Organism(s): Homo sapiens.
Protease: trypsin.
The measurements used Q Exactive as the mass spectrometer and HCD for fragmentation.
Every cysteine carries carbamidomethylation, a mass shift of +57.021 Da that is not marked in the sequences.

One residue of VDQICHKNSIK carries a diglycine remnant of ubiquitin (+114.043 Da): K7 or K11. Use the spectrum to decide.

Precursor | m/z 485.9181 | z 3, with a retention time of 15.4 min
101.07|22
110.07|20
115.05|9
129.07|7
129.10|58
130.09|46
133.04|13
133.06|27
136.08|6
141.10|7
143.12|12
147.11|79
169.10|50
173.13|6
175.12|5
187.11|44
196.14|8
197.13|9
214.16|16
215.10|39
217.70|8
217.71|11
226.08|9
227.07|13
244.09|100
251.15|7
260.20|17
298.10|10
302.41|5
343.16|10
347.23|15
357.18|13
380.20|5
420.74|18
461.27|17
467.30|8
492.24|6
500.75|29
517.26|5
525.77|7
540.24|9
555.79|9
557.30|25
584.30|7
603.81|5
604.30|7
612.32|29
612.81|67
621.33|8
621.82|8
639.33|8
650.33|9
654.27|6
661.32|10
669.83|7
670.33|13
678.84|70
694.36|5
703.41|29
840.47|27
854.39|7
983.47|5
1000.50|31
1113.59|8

With the modification at K7, the peptide reads VDQICHK[GG]NSIK. y1 at 147.11, y2 at 260.20 and y3 at 347.23 can be matched with the modification on K7, but not with it on K11.

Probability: 99%
Interpreted peaks:
244.09: DQ internal
147.11: y1
678.84: y10^2+
612.81: y9-NH3^2+
129.10: y1-H2O
130.09: y1-NH3
187.11: a2
215.10: b2
1000.50: y7
612.32: y9-H2O^2+
703.41: y5
500.75: y7^2+
840.47: y6
557.30: y8^2+
101.07: imm(Q)
110.07: imm(H)
420.74: y6^2+
461.27: y4
260.20: y2
347.23: y3
670.33: y10-NH3^2+
357.18: DQI internal
133.04: imm(C(cam))
298.10: CH internal
343.16: b3
540.24: CHK[GG] internal
621.82: y9^2+ iso1
1113.59: y8
621.33: y9^2+
669.83: y10-H2O^2+
492.24: y7-NH3^2+
983.47: y7-NH3
380.20: HK[GG] internal